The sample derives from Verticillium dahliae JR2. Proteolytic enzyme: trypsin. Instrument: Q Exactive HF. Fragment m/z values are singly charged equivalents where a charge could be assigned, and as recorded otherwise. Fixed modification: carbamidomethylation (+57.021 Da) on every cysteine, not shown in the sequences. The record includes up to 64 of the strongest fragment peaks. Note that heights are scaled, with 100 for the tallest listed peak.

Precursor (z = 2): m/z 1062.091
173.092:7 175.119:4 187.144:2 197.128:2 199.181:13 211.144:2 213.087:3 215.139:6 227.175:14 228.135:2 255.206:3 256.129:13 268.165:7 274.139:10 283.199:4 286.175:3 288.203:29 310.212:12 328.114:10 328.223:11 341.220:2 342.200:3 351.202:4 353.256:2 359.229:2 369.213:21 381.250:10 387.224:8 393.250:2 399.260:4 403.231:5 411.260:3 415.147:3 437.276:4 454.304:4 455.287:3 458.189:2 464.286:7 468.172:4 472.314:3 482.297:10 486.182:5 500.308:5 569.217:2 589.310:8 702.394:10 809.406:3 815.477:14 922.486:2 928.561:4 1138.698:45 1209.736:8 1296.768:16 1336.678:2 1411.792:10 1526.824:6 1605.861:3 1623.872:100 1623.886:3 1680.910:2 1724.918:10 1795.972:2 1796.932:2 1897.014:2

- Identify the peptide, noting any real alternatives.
  LLTATPDDSAPLILLWDLR, probability 99%

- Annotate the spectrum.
  175.119 y1; 288.203 y2; 403.231 y3; 589.310 y4; 702.394 y5; 815.477 y6; 928.561 y7; 1138.698 y9; 1209.736 y10; 1296.768 y11; 1411.792 y12; 1526.824 y13; 1623.872 y14; 1724.918 y15; 1795.972 y16; 1897.014 y17; 227.175 b2; 328.223 b3; 399.260 b4; 500.308 b5; 1605.861 y14-H2O; 310.212 b3-H2O; 381.250 b4-H2O; 482.297 b5-H2O; 809.406 b8-H2O; 199.181 a2; 472.314 a5; 173.092 TA internal; 187.144 LT-CO internal; 197.128 LT-H2O internal; 211.144 PL internal; 213.087 PD internal; 215.139 LT internal; 256.129 SAP internal; 268.165 LTA-H2O internal; 274.139 TAT internal; 286.175 LTA internal; 328.114 PDD internal; 369.213 SAPL internal; 387.224 LTAT internal; 415.147 PDDS internal; 486.182 PDDSA internal

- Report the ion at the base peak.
  The ion observed at m/z 1623.872 is y14. It represents the last 14 residues (PDDSAPLILLWDLR), charge 1+.

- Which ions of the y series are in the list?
  y1, y2, y3, y4, y5, y6, y7, y9, y10, y11, y12, y13, y14, y15, y16 and y17.

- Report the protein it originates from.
  Protein transport protein SEC31 (BJF96_g218, A0AA45ARQ3), residues 226 to 244 (shared; other genes: 1).